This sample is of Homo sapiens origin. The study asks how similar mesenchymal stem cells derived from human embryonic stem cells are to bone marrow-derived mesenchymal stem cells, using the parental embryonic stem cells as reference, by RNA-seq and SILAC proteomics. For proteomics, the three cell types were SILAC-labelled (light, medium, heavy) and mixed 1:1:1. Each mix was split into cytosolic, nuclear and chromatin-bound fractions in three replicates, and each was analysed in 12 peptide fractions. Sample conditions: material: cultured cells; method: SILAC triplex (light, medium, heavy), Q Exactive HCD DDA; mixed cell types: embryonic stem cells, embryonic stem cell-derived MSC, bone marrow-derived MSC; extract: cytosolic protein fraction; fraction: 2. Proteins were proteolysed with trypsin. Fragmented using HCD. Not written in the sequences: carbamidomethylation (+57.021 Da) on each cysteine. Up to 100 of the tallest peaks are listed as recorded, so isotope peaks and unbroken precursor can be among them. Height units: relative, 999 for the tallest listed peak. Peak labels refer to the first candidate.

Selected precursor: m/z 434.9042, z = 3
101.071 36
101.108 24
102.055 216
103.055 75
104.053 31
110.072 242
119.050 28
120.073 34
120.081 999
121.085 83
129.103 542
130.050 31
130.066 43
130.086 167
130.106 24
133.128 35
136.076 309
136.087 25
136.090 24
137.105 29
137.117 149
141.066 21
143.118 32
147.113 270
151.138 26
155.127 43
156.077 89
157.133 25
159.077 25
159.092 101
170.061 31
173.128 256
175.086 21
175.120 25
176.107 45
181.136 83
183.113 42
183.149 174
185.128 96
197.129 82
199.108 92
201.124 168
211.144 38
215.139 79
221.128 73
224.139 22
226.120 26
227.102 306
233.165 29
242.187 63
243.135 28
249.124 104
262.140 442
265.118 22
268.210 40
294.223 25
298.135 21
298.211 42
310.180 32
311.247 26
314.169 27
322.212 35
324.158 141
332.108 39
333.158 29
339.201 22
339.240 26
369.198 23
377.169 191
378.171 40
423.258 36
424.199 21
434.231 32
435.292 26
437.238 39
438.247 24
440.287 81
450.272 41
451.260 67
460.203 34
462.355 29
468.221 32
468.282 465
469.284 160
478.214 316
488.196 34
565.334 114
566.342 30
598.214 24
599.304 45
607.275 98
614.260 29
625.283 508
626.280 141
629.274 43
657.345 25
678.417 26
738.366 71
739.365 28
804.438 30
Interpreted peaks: y1 +K = 147.113, y2 +D = 262.140, y3 +D = 377.169, y4 +T = 478.214, y5 +F = 625.283, y6 +L = 738.366, b2 +KL = 242.187, b3 +P = 339.240, b4 +E = 468.282, b5 +P = 565.334, b6 +L = 678.417, y1-H2O = 129.103, y1-NH3 = 130.086, y4-H2O = 460.203, y5-H2O = 607.275, b3-NH3 = 322.212, b4-H2O = 450.272, b4-NH3 = 451.260, a1 = 101.108, a3 = 311.247, a4 = 440.287, int. LP-CO = 183.149, int. PE-CO = 199.108, int. LP = 211.144, int. FT-CO = 221.128, int. PE = 227.102, int. FT = 249.124, int. PEP = 324.158, int. TDD = 332.108, int. LPEP = 437.238, Imm-E = 102.055, Imm-F = 120.081, Imm-F 13C = 121.085, y3 13C = 378.171, b4 13C = 469.284, b5 13C = 566.342, y5 13C = 626.280, y6 13C = 739.365
Matches:
1. KLPEPLFTDDK (0.55)
2. KLPEPLFTN(deam)DK (0.35)